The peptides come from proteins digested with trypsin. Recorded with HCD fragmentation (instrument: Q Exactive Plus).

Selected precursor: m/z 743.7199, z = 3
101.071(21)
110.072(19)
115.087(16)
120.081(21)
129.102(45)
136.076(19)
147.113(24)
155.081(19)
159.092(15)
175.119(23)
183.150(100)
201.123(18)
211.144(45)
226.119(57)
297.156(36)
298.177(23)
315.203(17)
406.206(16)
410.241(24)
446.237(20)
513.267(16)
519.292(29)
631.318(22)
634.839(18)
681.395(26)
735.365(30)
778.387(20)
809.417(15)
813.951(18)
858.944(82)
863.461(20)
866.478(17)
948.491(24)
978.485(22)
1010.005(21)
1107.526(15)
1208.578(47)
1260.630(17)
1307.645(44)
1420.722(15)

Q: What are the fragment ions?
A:
  175.119 y1
  406.206 y4
  519.292 y5
  735.365 y7
  863.461 y8
  978.485 y9
  1107.526 y10
  1208.578 y11
  1307.645 y12
  1420.722 y13
  858.944 y16++
  1010.005 y19++
  211.144 b2
  298.177 b3
  513.267 b5
  809.417 b8
  183.150 a2
  201.123 LS internal
  226.119 QP internal
  297.156 PQA internal
  410.241 PQAI internal
  101.071 imm. Q

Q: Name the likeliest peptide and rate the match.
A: PLSSQPQAIVTEDKTDISSGR (99%)

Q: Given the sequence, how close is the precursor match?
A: Error +4.2 ppm vs. calculated m/z 743.7168.